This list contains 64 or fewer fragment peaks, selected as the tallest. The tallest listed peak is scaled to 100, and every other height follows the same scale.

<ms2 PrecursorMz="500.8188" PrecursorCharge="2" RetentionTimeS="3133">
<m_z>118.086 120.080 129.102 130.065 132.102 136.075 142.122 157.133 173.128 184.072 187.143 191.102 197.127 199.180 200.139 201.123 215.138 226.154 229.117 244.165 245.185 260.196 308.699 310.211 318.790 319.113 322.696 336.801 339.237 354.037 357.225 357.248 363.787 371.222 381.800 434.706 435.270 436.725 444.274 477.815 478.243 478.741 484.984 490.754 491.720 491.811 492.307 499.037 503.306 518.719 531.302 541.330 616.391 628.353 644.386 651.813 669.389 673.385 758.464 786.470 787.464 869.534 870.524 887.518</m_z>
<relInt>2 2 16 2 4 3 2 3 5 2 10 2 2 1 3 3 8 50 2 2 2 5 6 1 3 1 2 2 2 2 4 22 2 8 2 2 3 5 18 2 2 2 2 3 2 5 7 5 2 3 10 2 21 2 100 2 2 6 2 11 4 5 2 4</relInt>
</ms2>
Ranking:
  GRIGFLPKI, probability 98%
Modifications: none
Matched intensity: 59%
Bonds covered: 4 of 8
Protein's organism: Homo sapiens
Order not fixed by the main ion series: G1-F5
Fragment matches:
120.080	immonium F
132.102	y1
226.154	PK internal
260.196	y2
322.696	b6(2+)
339.237	y3-18
357.248	y3
371.222	b7(2+)
435.270	b8(2+)
491.811	precursor-18(2+)
492.307	precursor-17(2+)
503.306	a5
531.302	b5
616.391	a6
644.386	b6
869.534	b8

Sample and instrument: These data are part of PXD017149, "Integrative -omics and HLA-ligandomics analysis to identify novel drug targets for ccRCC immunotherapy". The sample was taken from Homo sapiens. Conditions of this sample: material: tumor tissue; clinical group: clear cell renal cell carcinoma; extract: HLA class I peptides (W6/32 immunoprecipitation). Peptides analyzed as is, no protease digest. For these measurements the instrument was LTQ Orbitrap and fragmentation was done by HCD.